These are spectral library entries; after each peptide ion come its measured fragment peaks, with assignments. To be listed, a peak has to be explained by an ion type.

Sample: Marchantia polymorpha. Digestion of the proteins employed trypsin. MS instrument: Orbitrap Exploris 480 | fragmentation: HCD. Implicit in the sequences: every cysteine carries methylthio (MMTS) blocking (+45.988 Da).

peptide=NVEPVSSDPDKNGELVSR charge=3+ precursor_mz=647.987
169.0970/0.154 "int VS-H2O"
169.1332/0.219 "int PV-CO"
175.1188/0.076 "y(1)"
186.1235/1.000 "a(2)"
187.1075/0.086 "int VS"
197.0923/0.095 "b(2)-NH3"
197.1280/0.120 "int PV"
214.1183/0.479 "b(2)"
284.1598/0.066 "int PVS"
315.1650/0.068 "a(3)"
341.1816/0.046 "int PDK"
343.1605/0.167 "b(3)"
371.1910/0.100 "int PVSS"
474.3019/0.090 "y(4)"
486.2181/0.187 "int PVSSD"
548.7896/0.052 "y(10)-H2O^2+"
549.2835/0.063 "y(10)-NH3^2+"
557.7950/0.408 "y(10)^2+"
658.8253/0.066 "y(12)^2+"
660.3648/0.129 "y(6)"
693.8329/0.046 "y(13)-NH3^2+"
702.3398/0.325 "y(13)^2+"
751.8734/0.115 "y(14)^2+"
774.4103/0.158 "y(7)"
791.3948/0.049 "y(15)-H2O^2+"
791.8954/0.058 "y(15)-H2O^2+ isotope"
800.4009/0.555 "y(15)^2+"
855.9166/0.245 "y(16)-H2O^2+"
864.9209/0.128 "y(16)^2+"
902.5040/0.141 "y(8)"
1114.5831/0.599 "y(10)"
1229.6063/0.083 "y(11)"
1316.6406/0.070 "y(12)"
1403.6727/0.148 "y(13)"
Match confidence: 99%

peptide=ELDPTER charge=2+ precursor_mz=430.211
158.0921/0.023 "y(1)-NH3"
175.1187/0.189 "y(1)"
215.1387/0.361 "a(2)"
225.1230/0.161 "b(2)-H2O"
242.6290/0.034 "y(4)-H2O^2+"
243.1337/0.029 "b(2)"
251.6342/0.405 "y(4)^2+"
304.1606/0.072 "y(2)"
340.1485/0.039 "b(3)-H2O"
358.1603/0.025 "b(3)"
387.1964/0.023 "y(3)-H2O"
405.2084/0.242 "y(3)"
484.2494/0.060 "y(4)-H2O"
485.2339/0.046 "y(4)-NH3"
502.2609/1.000 "y(4)"
617.2871/0.185 "y(5)"
Match confidence: 99%

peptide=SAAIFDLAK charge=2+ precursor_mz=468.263
120.0803/0.161 "immonium F"
129.1020/0.110 "y(1)-H2O"
130.0859/0.057 "y(1)-NH3"
131.0813/1.000 "a(2)"
147.1124/0.122 "y(1)"
157.1333/0.290 "int AI-CO"
159.0761/0.658 "b(2)"
185.1280/0.153 "int AI"
218.1493/0.167 "y(2)"
230.1130/0.232 "b(3)"
261.1577/0.036 "int IF"
263.1021/0.103 "int FD"
300.1551/0.049 "int DLA"
331.2336/0.163 "y(3)"
376.1863/0.291 "int IFD"
446.2603/0.094 "y(4)"
447.2214/0.253 "int AIFD"
593.3275/0.452 "y(5)"
706.4107/0.163 "y(6)"
777.4508/0.333 "y(7)"
Match confidence: 99%

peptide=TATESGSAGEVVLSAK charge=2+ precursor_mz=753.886
129.1020/0.079 "y(1)-H2O"
130.0860/0.041 "y(1)-NH3"
145.0968/0.611 "a(2)"
147.1125/0.128 "y(1)"
155.0811/0.050 "b(2)-H2O"
159.0762/0.043 "int SA"
173.0918/0.840 "b(2)"
187.0711/0.038 "int GE"
203.1022/0.344 "int TE-CO"
213.0867/0.156 "int TE-H2O"
218.1495/0.145 "y(2)"
229.1179/0.066 "int EV"
231.0971/0.404 "int TE"
256.1287/0.316 "b(3)-H2O"
274.1391/0.247 "b(3)"
286.1391/0.052 "int GEV"
300.1184/0.070 "int TES-H2O"
305.1813/0.366 "y(3)"
318.1289/0.115 "int TES"
357.1763/0.107 "int AGEV"
385.1713/0.182 "b(4)-H2O"
385.2073/0.054 "int GEVV"
403.1812/0.044 "b(4)"
418.2649/0.376 "y(4)"
472.2037/0.061 "b(5)-H2O"
517.3331/0.323 "y(5)"
616.4010/0.191 "y(6)"
658.8374/0.110 "y(14)-H2O^2+"
744.8788/0.036 "p-H2O^2+"
745.4480/0.073 "y(7)"
802.4652/0.588 "y(8)"
873.5025/0.379 "y(9)"
960.5333/0.275 "y(10)"
972.4208/0.036 "b(11)-H2O"
1017.5556/0.598 "y(11)"
1086.5756/0.095 "y(12)-H2O"
1104.5873/1.000 "y(12)"
1215.6184/0.097 "y(13)-H2O"
1233.6296/0.281 "y(13)"
1334.6788/0.166 "y(14)"
Match confidence: 99%

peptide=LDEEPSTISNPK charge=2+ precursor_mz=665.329
129.1019/0.031 "y(1)-H2O"
147.1125/0.034 "y(1)"
157.0967/0.020 "int PS-CO"
185.0916/0.039 "int PS"
201.1231/0.192 "a(2)"
217.0815/0.052 "int DE-CO"
226.1543/0.022 "y(2)-H2O"
229.1179/0.497 "b(2)"
231.0973/0.058 "int EE-CO"
241.0814/0.078 "int EE-H2O"
244.1651/0.166 "y(2)"
245.0764/0.149 "int DE"
259.0918/0.130 "int EE"
268.1286/0.045 "int PST-H2O"
286.1390/0.043 "int PST"
330.1654/0.042 "a(3)"
340.1494/0.032 "b(3)-H2O"
341.1810/0.024 "y(3)-NH3"
356.1085/0.023 "int DEE-H2O"
358.1604/0.248 "b(3)"
358.2059/0.088 "y(3)"
374.1185/0.145 "int DEE"
399.2218/0.036 "int PSTI"
422.2312/0.167 "y(8)^2+"
428.2114/0.025 "y(4)-NH3"
445.2394/0.188 "y(4)"
459.2060/0.035 "a(4)"
469.1967/0.019 "b(4)-H2O"
487.2030/0.046 "b(4)"
558.3231/0.079 "y(5)"
600.2972/0.078 "int PSTISN"
659.3717/0.103 "y(6)"
746.4022/0.161 "y(7)"
825.4434/0.045 "y(8)-H2O"
826.4338/0.051 "y(8)-NH3"
843.4554/1.000 "y(8)"
954.4884/0.035 "y(9)-H2O"
972.4969/0.090 "y(9)"
1083.5345/0.025 "y(10)-H2O"
1101.5417/0.078 "y(10)"
1216.5681/0.091 "y(11)"
Match confidence: 99%

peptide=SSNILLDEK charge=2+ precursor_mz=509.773
129.1021/0.261 "y(1)-H2O"
130.0860/0.149 "y(1)-NH3"
147.0762/0.653 "a(2)"
147.1125/0.264 "y(1)"
157.0607/0.101 "b(2)-H2O"
175.0711/0.347 "b(2)"
199.1801/0.127 "int IL-CO"
200.1390/0.362 "int NI-CO"
202.0819/0.151 "int SN"
227.1750/0.124 "int IL"
228.1340/0.225 "int NI"
229.1177/0.068 "int LD"
245.0763/0.081 "int DE"
258.1444/0.441 "y(2)-H2O"
271.1031/0.092 "b(3)-H2O"
276.1549/0.582 "y(2)"
289.1137/0.306 "b(3)"
315.1662/0.063 "int SNI"
341.2178/0.119 "int NIL"
342.2013/0.113 "int LLD"
358.1605/0.063 "int LDE"
373.1713/0.089 "y(3)-H2O"
374.2021/0.105 "a(4)"
391.1816/0.559 "y(3)"
402.1977/0.107 "b(4)"
471.2418/0.062 "int LLDE"
504.2662/0.689 "y(4)"
617.3501/1.000 "y(5)"
730.4341/0.319 "y(6)"
827.4532/0.096 "y(7)-NH3"
844.4764/0.292 "y(7)"
Match confidence: 99%